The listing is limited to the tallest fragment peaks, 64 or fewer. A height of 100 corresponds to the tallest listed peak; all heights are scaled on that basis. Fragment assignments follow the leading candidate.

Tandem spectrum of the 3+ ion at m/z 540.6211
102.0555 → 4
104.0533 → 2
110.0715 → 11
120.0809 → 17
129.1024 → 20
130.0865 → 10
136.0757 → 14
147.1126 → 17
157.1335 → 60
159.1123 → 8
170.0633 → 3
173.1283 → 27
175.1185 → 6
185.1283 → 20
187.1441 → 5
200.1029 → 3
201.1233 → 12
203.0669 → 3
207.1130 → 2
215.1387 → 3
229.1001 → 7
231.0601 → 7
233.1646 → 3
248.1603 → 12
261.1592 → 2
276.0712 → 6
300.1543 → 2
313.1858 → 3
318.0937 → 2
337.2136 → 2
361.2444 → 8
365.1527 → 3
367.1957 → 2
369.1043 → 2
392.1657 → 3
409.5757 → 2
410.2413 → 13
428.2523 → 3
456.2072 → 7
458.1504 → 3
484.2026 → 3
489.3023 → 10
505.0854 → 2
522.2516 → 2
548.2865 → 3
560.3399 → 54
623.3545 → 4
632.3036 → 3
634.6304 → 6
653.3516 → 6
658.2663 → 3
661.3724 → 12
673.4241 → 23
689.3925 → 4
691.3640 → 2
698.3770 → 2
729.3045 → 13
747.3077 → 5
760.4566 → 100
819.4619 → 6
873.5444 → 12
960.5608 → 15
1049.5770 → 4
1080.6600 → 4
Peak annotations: 147.11 = y1, 248.16 = y2, 361.24 = y3, 489.30 = y4, 560.34 = y5, 673.42 = y6, 337.21 = y6++, 760.46 = y7, 873.54 = y8, 185.13 = b2, 300.15 = b3, 747.31 = b8, 129.10 = y1-H2O, 130.09 = y1-NH3, 484.20 = b5-H2O, 729.30 = b8-H2O, 157.13 = a2, 173.13 = int. SI-CO, 187.14 = int. LT-CO, 200.10 = int. AQ, 201.12 = int. SI, 203.07 = int. DS, 215.14 = int. LT, 231.06 = int. DD, 313.19 = int. LAQ, 318.09 = int. DDS
Likeliest peptide: AIDDSSASISLAQLTK
Probability correct: 99%
Other possibilities: nothing close
Modified residues: none; Calculated mass: 1618.8414 Da; Matched intensity: 68%; Backbone bonds with an ion: 10 of 15; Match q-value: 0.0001; From protein: E3 ubiquitin-protein ligase RBBP6 (RBBP6, Q7Z6E9); Species: Homo sapiens; Residues whose order the peaks leave open: A1-I2, D4-S8

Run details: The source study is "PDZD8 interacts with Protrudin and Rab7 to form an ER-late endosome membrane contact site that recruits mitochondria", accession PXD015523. The sample under study is from Homo sapiens. Sample conditions: strain: HCT116; material: cells; treatment: DSP crosslinking; extract: immunoprecipitation, on-bead tryptic digest. For digestion, trypsin was used. The experiment used Q Exactive Plus as its mass spectrometer. The peak lists were processed by MaxQuant, which moves fragments of known charge to their 1+ m/z.